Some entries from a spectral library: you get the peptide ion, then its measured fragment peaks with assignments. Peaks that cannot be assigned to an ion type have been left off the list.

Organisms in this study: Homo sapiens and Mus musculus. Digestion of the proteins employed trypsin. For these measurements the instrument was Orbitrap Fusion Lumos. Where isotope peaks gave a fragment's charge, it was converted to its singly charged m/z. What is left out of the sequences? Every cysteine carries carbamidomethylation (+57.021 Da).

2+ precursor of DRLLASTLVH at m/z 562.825
156.077[100%](y1) 941.578[58%](a9) 870.506[49%](b8)
969.573[39%](b9) 842.510[36%](a8) 757.422[27%](b7)
1124.645[25%](precursor) 110.071[22%](Imm-H) 255.146[17%](y2)
739.411[10%](b7-18) 729.424[8%](a7) 255.110[6%](b2-17)
368.194[5%](b3-17) 157.134[5%](internal-LA-28) 638.364[3%](b6-18)
505.313[3%](y9^2) 656.376[3%](b6) 237.136[3%](y2-18)
272.136[3%](b2) 569.341[3%](b5) 498.307[2%](b4)
185.130[2%](internal-LA) 552.312[2%](b5-17) 852.489[2%](b8-18)
Certainty: very high